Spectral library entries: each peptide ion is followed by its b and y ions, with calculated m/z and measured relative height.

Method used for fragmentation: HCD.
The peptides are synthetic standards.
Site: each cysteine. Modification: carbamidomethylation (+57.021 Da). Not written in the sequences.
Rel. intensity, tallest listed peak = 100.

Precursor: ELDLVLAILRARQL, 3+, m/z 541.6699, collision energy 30
132.10, 4 y1
243.13, 5 b2
358.16, 3 b3
378.75, 2 y6++
435.29, 4 y7++
470.81, 22 y8++
527.35, 100 y9++
576.88, 97 y10++
633.42, 30 y11++
682.42, 1 b12++
690.94, 87 y12++
747.48, 5 y13++

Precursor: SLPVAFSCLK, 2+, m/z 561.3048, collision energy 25
201.12, 5 b2
461.25, 100 y8++
507.26, 1 y4
654.33, 3 y5
725.37, 12 y6
824.43, 3 y7
921.49, 11 y8

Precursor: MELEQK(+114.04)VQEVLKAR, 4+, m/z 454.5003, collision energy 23
244.17, 1 y4++
261.09, 26 b2
293.71, 4 y5++
358.23, 3 y6++
374.17, 5 b3
374.25, 4 y3
395.58, 8 y9+++
422.26, 21 y7++
437.21, 5 b6++
438.26, 9 y10+++
471.79, 44 y8++
481.28, 10 y11+++
487.34, 5 y4
503.22, 5 b4
518.97, 100 y12+++
561.98, 59 y13+++
586.40, 2 y5
592.86, 12 y9++
615.30, 1 b9++
631.28, 2 b5
656.89, 10 y10++
715.45, 4 y6
721.41, 9 y11++